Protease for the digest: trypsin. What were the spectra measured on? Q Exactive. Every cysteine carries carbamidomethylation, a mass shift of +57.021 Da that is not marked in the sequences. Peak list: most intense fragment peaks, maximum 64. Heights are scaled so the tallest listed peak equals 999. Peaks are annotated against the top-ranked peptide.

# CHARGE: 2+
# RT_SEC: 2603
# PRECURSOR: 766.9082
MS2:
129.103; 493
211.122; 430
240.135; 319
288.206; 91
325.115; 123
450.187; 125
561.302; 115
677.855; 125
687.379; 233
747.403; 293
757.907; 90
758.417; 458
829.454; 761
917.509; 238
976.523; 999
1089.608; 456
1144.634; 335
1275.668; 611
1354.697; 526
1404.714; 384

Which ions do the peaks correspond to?
976.523 = y9 | 829.454 = y8 | 1275.668 = y12 | 758.417 = y7 | 1089.608 = y10 | 1404.714 = y13 | 240.135 = b2-H2O | 687.379 = y6 | 757.907 = p-H2O²⁺

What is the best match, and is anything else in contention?
KEGELFAASLQSPR 99%